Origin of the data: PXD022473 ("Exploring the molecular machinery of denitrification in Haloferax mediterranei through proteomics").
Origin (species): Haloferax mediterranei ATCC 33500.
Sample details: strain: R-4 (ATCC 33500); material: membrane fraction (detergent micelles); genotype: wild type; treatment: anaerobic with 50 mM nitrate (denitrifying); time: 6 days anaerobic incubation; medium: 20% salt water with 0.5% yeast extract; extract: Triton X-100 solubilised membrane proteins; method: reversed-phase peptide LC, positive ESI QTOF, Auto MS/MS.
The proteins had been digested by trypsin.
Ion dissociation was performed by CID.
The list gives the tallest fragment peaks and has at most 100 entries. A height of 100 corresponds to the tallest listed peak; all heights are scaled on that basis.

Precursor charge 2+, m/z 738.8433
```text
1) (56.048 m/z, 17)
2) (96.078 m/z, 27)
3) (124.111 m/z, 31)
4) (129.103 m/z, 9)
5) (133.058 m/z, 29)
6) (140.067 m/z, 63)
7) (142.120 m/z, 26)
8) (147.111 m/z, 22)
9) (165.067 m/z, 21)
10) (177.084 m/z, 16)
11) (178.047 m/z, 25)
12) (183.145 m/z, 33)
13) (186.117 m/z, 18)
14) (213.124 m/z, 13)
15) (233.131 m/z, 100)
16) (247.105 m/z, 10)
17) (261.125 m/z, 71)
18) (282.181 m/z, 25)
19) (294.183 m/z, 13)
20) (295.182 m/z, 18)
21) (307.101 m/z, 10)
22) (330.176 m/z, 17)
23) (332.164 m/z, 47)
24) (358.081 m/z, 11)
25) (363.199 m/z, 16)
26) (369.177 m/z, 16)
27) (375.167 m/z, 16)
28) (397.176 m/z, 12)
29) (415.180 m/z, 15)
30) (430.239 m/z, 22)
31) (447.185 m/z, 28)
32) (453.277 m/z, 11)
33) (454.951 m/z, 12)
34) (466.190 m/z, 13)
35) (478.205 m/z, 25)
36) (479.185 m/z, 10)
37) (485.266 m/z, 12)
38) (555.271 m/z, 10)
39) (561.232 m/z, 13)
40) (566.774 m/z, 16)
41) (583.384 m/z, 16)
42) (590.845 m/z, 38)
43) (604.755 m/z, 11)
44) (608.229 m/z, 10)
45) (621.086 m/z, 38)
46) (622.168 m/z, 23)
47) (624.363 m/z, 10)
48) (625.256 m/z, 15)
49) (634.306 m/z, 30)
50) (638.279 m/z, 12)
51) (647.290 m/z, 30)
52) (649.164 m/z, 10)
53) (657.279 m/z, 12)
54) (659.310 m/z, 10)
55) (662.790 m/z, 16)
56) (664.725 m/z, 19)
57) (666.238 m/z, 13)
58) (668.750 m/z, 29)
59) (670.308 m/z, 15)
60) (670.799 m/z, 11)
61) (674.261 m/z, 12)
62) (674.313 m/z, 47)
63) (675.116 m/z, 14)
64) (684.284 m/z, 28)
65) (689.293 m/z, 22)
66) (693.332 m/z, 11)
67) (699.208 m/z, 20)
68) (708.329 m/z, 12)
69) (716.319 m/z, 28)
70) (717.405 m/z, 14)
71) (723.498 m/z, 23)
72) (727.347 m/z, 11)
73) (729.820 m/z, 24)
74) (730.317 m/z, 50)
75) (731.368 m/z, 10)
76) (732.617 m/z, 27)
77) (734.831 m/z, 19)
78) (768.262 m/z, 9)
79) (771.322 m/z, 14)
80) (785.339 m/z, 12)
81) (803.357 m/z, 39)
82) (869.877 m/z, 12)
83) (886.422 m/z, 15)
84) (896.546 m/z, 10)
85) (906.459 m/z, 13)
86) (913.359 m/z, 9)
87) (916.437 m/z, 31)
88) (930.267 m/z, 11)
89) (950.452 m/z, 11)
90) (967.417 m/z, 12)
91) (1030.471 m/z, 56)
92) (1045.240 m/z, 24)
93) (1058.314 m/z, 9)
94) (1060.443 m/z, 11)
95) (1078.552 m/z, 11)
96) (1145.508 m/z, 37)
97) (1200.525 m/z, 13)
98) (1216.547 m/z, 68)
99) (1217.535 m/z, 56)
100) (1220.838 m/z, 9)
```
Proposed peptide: M(ox)LADNLSGDYSFK
Reliability: probable
Precursor error: +8.0 ppm; Explained intensity: 34%; Precursor neutral mass: 1475.672 Da; Order not fixed by the main ion series: M1-L2, D9-S11
Ions assigned:
mz,ion
129.103,y1-H2O
147.111,y1
233.131,a2
261.125,b2
294.183,y2
332.164,b3
363.199,y3-H2O
447.185,b4
561.232,b5
657.279,b6-NH3
659.310,y5
674.313,b6
716.319,y6
729.820,parent-H2O++
730.317,parent-NH3++
785.339,y7-H2O
803.357,y7
916.437,y8
1030.471,y9
1145.508,y10
1216.547,y11